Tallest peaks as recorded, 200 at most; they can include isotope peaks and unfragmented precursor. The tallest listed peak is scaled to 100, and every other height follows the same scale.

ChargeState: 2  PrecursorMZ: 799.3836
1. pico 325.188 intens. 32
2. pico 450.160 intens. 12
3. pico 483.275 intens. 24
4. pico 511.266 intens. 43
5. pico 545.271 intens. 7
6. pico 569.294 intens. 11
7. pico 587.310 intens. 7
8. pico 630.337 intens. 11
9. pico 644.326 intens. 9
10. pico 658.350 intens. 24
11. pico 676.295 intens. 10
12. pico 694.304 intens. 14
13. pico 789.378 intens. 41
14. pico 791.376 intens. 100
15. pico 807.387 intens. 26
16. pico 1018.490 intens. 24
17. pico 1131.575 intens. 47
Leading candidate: LTGTDVGYPGGLWFD
Conf.: 0.90
PTMs: none
Molecular formula: C75H104N16O23
Monoisotopic mass: 1596.7460 Da
Mass error: +4.1 ppm
Explained intensity: 77%
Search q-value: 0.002
Measured neutral mass: 1596.753 Da
Peptide ends: one end was not made by the enzyme
Annotation:
325.188  PGGL internal
511.266  PGGLW internal
569.294  b6-H2O
587.310  b6
644.326  b7
789.378  b8-H2O
791.376  y7
807.387  b8
1018.490  b11
1131.575  b12

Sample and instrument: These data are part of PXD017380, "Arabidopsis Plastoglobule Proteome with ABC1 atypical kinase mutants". The specimen is from Arabidopsis thaliana. Proteins were proteolysed with trypsin. Source instrument: Q Exactive.